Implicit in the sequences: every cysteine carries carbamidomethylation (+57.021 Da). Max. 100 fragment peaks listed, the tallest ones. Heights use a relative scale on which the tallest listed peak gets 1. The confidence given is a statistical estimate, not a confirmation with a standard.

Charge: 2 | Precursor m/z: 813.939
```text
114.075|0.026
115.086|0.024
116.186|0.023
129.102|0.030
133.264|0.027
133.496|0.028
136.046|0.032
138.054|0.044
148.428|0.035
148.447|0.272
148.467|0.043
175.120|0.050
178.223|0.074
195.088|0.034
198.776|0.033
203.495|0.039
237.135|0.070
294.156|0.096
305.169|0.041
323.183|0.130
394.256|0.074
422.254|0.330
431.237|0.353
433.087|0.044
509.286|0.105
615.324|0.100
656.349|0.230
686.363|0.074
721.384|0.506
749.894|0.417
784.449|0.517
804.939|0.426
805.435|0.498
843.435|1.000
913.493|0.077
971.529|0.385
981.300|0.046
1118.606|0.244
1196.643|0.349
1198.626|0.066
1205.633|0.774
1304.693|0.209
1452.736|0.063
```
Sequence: KGHVSFKPSLDQQR - 99%
Modifications: none
Elemental formula: C71H115N23O21
Monoisotopic mass: 1625.8638 Da
Cleavages seen: 9 of 13
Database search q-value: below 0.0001
Protein: Inter-alpha-trypsin inhibitor heavy chain H3 (Itih3, Q61704)
Position in protein: 221-234
Neutral mass: 1625.863 Da
Annotated peaks: {"y(7)": 843.435, "y(10)": 1205.633, "b(7)": 784.449, "y(12)++": 721.384, "prec-NH3++": 805.435, "prec-H2O++": 804.939, "y(13)++": 749.894, "y(8)": 971.529, "y(3)": 431.237, "b(11)": 1196.643, "b(4)": 422.254, "y(9)": 1118.606, "b(6)": 656.349, "y(11)": 1304.693, "b(3)": 323.183, "b(5)": 509.286, "internal GHV": 294.156, "a(4)": 394.256, "internal HV": 237.135, "y(1)": 175.120, "b(3)-H2O": 305.169, "internal GH": 195.088}

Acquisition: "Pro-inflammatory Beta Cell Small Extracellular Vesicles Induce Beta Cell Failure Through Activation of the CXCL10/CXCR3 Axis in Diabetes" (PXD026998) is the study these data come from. Biological source: Mus musculus. The sample: strain: MIN6; material: small extracellular vesicles from beta cells; treatment: pro-inflammatory cytokines. enzyme=trypsin. Instrument and fragmentation method: Orbitrap Fusion Lumos, HCD.